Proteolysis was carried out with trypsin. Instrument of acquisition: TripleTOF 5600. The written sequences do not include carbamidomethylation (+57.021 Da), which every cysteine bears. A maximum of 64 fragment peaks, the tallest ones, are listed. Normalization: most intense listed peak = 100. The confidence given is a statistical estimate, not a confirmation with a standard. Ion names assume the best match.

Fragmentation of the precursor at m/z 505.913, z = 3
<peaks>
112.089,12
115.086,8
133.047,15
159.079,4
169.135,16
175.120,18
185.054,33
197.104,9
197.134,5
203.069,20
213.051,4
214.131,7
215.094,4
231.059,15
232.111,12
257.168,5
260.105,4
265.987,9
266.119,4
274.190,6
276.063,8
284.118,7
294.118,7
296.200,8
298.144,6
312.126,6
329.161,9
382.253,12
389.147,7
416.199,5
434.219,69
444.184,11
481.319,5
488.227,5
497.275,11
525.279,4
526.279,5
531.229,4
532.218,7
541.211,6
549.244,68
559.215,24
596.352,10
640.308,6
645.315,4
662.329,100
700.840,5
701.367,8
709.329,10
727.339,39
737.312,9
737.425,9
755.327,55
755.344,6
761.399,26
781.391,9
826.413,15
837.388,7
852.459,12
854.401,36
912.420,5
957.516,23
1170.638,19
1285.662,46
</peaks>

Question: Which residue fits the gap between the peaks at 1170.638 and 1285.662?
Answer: The residue matching the gap of 115.024 is aspartate (D), residue mass 115.027.

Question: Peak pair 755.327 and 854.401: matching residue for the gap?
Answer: The step is 99.074; valine (V) has residue mass 99.068 and matches it.

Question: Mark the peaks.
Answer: y1 = 175.120, y2 = 274.190, y3 = 434.219, y4 = 549.244, y5 = 662.329, y6 = 761.399, y8 = 957.516, y10 = 1170.638, y11 = 1285.662, y12++ = 700.840, b2 = 231.059, b5 = 559.215, b7 = 755.327, b8 = 854.401, y4-H2O = 531.229, y4-NH3 = 532.218, y4-H2O++ = 266.119, y5-NH3 = 645.315, b2-H2O = 213.051, b7-H2O = 737.312, b8-NH3 = 837.388, a2 = 203.069, a7 = 727.339, int. GR = 214.131, int. CV-CO = 232.111, int. CV = 260.105, int. DC = 276.063, int. LDC = 389.147, int. DDGR = 444.184

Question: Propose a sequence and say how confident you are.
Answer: DDDGRPVVLDCVR
Estimated probability: 99%